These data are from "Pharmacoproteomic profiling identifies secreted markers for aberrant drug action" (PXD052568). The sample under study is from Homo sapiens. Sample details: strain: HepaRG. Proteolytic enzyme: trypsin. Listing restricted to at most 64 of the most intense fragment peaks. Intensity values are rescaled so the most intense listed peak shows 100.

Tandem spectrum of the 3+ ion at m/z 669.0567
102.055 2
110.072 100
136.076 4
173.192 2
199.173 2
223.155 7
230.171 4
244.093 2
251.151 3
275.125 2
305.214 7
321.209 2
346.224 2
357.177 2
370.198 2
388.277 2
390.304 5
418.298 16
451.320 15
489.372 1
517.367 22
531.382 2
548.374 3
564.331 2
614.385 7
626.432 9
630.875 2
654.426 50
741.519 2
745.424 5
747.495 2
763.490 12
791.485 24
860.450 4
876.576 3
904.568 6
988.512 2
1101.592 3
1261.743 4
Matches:
1. [+304.2071]-LVHHILQDMYK[+304.2071]	almost certain, 99%
Modified residues: a TMTpro tag on the N-terminus and a TMTpro tag on K11 | Calculated mass: 2004.1476 Da | Precursor error: +0.3 ppm | Share of listed intensity explained: 91% | Backbone bonds with an ion: 10 of 10 | Source protein: THUMP domain-containing protein 1 (THUMPD1, Q9NXG2) | Precursor neutral mass: 2004.148 Da | Order not fixed by the main ion series: none
Ions assigned:
110.072,imm(H)
136.076,imm(Y)
223.155,int(HI-CO)
244.093,int(QD)
251.151,int(HI)
275.125,int(HH)
305.214,whole tag
357.177,int(LQD)
390.304,a1
418.298,b1
451.320,y1
489.372,a2
517.367,b2
614.385,y2
626.432,a3
630.875,b8++
654.426,b3
745.424,y3
763.490,a4
791.485,b4
860.450,y4
876.576,a5
904.568,b5
988.512,y5
1101.592,y6